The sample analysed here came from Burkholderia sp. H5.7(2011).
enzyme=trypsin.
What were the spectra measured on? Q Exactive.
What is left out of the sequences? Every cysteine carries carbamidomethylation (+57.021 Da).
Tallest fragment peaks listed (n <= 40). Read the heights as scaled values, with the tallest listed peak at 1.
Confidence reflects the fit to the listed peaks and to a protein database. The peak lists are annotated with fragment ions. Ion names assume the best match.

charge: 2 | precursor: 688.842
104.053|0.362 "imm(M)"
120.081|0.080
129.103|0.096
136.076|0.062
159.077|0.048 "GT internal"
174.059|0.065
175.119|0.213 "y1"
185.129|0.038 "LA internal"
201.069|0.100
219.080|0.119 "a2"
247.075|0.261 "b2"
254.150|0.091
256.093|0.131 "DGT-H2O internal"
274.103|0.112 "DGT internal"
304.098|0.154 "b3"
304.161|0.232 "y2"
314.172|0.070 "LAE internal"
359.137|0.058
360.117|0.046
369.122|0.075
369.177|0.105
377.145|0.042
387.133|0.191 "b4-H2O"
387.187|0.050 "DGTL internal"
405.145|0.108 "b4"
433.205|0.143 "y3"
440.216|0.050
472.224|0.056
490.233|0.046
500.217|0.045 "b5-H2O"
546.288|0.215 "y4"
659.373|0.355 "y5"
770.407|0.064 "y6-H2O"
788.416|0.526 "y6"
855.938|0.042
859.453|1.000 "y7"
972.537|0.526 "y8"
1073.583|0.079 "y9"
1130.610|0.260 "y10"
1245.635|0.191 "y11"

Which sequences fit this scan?
MDGTLAELLEER, probability 99%

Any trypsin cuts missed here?
Count: 0.

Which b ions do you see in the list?
b2, b3 and b4.

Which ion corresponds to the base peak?
m/z 859.453 represents y7, namely the last 7 residues (AELLEER), charge 1+.

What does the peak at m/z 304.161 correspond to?
m/z 304.161 is identified as y2, representing the last 2 residues (ER), charge 1+.